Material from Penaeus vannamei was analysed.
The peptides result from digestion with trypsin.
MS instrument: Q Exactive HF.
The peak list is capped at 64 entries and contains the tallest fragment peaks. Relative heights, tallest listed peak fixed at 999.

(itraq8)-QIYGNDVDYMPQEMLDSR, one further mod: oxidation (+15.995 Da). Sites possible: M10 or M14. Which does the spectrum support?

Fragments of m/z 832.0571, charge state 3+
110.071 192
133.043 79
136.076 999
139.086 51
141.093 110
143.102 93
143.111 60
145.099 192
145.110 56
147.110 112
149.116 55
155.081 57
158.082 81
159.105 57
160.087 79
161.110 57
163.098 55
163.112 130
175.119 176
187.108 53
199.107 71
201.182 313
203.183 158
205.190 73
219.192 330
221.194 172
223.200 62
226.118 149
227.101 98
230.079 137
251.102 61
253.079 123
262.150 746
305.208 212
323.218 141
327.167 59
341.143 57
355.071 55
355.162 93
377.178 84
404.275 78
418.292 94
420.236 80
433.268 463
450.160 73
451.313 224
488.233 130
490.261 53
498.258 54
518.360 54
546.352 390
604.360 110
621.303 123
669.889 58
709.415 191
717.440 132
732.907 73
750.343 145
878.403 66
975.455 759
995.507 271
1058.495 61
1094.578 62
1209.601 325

Compatible with y8(2+) at 488.233, y5 at 621.303 and y8 at 975.455: M10. Not compatible: M14. The modification lies on M10, hence (itraq8)-QIYGNDVDYM(ox)PQEMLDSR.

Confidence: confident
Fragment matches: 136.076 -> immonium Y, 175.119 -> y1, 226.118 -> internal PQ, 262.150 -> y2, 355.162 -> internal PQE, 377.178 -> y3, 433.268 -> b1, 450.160 -> internal YGND, 488.233 -> y8(2+), 490.261 -> y4, 518.360 -> a2, 546.352 -> b2, 621.303 -> y5, 709.415 -> b3, 750.343 -> y6, 878.403 -> y7, 975.455 -> y8, 995.507 -> b6, 1058.495 -> y9-64, 1094.578 -> b7, 1209.601 -> b8